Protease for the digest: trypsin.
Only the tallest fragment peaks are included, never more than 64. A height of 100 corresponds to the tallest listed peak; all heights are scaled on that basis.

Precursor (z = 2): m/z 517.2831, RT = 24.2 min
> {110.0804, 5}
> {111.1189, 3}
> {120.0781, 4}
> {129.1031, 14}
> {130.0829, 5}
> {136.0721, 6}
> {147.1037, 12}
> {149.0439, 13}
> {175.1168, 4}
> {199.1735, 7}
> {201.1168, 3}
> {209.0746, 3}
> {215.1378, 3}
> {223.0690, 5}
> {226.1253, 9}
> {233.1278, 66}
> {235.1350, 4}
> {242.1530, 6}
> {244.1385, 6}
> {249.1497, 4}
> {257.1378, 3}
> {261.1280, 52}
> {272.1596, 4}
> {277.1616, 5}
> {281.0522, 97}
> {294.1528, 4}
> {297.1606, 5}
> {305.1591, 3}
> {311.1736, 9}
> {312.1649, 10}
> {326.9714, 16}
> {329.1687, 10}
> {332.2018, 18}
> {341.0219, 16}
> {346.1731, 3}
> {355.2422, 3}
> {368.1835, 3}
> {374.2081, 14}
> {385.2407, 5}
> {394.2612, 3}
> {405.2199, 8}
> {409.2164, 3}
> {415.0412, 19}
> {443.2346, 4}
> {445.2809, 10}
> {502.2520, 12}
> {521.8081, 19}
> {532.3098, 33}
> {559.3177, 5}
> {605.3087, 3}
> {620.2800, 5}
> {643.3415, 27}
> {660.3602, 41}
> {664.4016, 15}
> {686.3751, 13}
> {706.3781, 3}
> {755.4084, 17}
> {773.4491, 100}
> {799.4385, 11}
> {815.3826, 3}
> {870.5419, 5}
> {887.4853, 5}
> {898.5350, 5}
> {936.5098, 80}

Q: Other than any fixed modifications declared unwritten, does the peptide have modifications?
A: No, there is none to report.

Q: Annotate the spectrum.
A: 773.4491 -> b7; 936.5098 -> y8; 233.1278 -> a2; 261.1280 -> b2; 660.3602 -> y6; 532.3098 -> y5; 643.3415 -> y6-NH3; 332.2018 -> y3; 755.4084 -> b7-H2O; 129.1031 -> y1-H2O; 374.2081 -> b3; 502.2520 -> b4; 445.2809 -> y4; 405.2199 -> internal YLQ; 242.1530 -> internal LQ; 244.1385 -> y2-NH3; 887.4853 -> b8; 130.0829 -> y1-NH3; 272.1596 -> internal SIA

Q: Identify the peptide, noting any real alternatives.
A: PYLQSIANK (99%)

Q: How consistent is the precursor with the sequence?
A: The error is -8.5 ppm, given a calculated m/z of 517.2875.

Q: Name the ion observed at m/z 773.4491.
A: The ion at m/z 773.4491 is b7, corresponding to the first 7 residues (PYLQSIA), charge 1+.

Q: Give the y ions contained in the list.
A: y3, y4, y5, y6 and y8.